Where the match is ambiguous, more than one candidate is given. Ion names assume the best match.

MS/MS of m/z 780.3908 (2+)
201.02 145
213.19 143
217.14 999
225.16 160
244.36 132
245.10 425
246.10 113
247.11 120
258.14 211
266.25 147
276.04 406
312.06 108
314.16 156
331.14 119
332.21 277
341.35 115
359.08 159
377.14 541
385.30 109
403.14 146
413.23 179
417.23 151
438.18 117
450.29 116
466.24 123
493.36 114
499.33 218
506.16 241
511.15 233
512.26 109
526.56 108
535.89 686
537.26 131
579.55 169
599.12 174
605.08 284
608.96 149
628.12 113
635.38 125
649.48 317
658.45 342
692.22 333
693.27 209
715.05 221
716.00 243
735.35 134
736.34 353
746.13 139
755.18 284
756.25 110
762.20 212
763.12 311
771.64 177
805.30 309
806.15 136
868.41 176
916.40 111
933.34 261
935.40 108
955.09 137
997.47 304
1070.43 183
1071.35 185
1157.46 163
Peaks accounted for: 217.14: a2; 535.89: y9^2; 377.14: y3; 245.10: b2; 276.04: y2; 658.45: y12^2; 692.22: y6; 805.30: y7; 755.18: b7; 605.08: y5; 933.34: y8; 506.16: y4; 1070.43: y9; 868.41: b8; 599.12: a6; 1157.46: y10; 359.08: y3-18; 403.14: b4; 806.15: y7 M+1; 916.40: y8-17; 756.25: b7 M+1
Best hit: MLSASHQISVETEK
Certainty: near certain
Mods: none; Monoisotopic mass: 1558.7661 Da; Precursor mass error: +0.6 ppm; Share of listed intensity explained: 47%; Bond coverage: 10 of 13; Species: Bacillus subtilis; Measured neutral mass: 1558.767 Da; Stretches of unproven order: M1-L2, S3-A4, E13-K14

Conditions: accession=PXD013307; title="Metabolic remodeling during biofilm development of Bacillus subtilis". Species: Bacillus subtilis subsp. subtilis NCIB 3610 = ATCC 6051 = DSM 10. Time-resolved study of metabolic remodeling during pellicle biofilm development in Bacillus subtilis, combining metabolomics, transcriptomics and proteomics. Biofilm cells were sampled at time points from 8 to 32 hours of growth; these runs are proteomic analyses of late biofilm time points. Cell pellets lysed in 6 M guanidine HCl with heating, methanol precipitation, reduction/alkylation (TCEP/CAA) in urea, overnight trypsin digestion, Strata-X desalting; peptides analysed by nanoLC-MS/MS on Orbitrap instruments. Experimental condition: strain: NCIB 3610; material: pellicle biofilm cells; time: 32 h. Proteins were subjected to digestion with trypsin. Fragmentation technique: HCD. MS2 resolution: low (0.5 m/z tolerance).